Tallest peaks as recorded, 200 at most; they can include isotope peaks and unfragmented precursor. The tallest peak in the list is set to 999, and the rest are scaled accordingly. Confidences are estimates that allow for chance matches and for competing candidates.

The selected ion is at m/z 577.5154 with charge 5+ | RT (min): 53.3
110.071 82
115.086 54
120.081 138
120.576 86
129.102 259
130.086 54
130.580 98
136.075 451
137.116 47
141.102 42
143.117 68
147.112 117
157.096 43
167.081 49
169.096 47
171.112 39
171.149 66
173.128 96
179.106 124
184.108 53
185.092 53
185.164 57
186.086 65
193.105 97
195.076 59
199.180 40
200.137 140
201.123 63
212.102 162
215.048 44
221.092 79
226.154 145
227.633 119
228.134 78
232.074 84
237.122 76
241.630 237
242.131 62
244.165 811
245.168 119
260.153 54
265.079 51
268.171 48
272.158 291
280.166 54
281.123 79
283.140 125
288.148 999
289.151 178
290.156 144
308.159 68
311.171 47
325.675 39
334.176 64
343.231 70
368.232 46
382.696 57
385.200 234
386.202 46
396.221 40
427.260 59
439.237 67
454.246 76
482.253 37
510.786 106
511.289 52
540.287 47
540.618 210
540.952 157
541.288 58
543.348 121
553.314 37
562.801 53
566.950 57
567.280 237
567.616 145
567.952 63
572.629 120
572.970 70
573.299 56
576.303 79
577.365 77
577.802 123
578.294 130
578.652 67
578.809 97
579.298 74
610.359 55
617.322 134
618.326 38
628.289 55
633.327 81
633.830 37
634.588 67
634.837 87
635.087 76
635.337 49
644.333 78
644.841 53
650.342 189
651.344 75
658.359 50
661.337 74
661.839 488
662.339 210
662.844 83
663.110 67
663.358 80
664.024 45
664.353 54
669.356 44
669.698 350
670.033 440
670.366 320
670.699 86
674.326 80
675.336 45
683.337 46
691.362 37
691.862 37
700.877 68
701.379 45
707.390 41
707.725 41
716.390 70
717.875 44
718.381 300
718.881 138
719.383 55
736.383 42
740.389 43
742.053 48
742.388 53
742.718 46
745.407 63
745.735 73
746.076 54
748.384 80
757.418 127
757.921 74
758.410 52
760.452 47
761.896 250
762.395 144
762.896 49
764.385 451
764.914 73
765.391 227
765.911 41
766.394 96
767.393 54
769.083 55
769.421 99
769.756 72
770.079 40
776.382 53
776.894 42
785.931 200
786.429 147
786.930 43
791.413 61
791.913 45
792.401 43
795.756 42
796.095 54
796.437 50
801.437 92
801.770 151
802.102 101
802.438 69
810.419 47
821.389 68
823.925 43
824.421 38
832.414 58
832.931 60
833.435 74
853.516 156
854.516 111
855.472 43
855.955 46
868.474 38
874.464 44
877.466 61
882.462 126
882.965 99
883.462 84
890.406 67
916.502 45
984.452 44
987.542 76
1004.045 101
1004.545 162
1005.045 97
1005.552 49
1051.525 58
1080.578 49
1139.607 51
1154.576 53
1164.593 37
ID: RMPPPANLPSLKAENKGNDPNVSLVPK, probability 0.99
Modifications: none; Monoisotopic mass: 2882.5436 Da; Error: -1.0 ppm; Share of listed intensity explained: 41%; Cleavages seen: 14 of 26; From protein: Protein PRRC2A (PRRC2A, P48634); Position in protein: 55-81; Taxon: Homo sapiens; Neutral mass: 2882.541 Da; Residues whose order the peaks leave open: R1-M2, P9-K12, A13-K16, G17-D19, P20-V22, S23-L24
Explained peaks:
147.112	y1
244.165	y2
343.231	y3
543.348	y5
853.516	y8
427.260	y8 2+
1139.607	y11
791.413	y15 2+
1004.045	y19 2+
669.698	y19 3+
707.390	y20 3+
745.407	y21 3+
769.083	y22 3+
801.437	y23 3+
288.148	b2
385.200	b3
193.105	b3 2+
482.253	b4
241.630	b4 2+
650.342	b6
325.675	b6 2+
764.385	b7
382.696	b7 2+
877.466	b8
439.237	b8 2+
129.102	y1-H2O
130.086	y1-NH3
226.154	y2-H2O
260.153	a2
283.140	internal PAN
311.171	internal PNV
396.221	internal PANL
511.289	internal PNVSL
242.131	b4 2+ isotope
245.168	y2 isotope
289.151	b2 isotope
386.202	b3 isotope
651.344	b6 isotope
670.033	y19 3+ isotope
670.366	y19 3+ 2nd isotope
670.699	y19 3+ 3rd isotope
707.725	y20 3+ isotope
745.735	y21 3+ isotope
765.391	b7 isotope
766.394	b7 2nd isotope
767.393	b7 3rd isotope
769.421	y22 3+ isotope
769.756	y22 3+ 2nd isotope
791.913	y15 2+ isotope
801.770	y23 3+ isotope
802.102	y23 3+ 2nd isotope
802.438	y23 3+ 3rd isotope
854.516	y8 isotope
1004.545	y19 2+ isotope
1005.045	y19 2+ 2nd isotope
1005.552	y19 2+ 3rd isotope

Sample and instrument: The sample was sourced from Homo sapiens. Triplex SILAC-labelled cells treated with DMSO or lenalidomide; lysates digested, either anti-K-ε-GG (diGly) peptide enrichment or whole proteome; basic reversed-phase fractionation; LC-MS/MS on Q Exactive. The sample: extract: whole proteome; method: triplex SILAC (light/medium/heavy), basic reversed-phase fractionation, Q Exactive; silac mix: light lenalidomide 1 uM, medium lenalidomide 10 uM, heavy DMSO; fraction: 12. Cleavage enzyme: trypsin. The fragments were produced by HCD.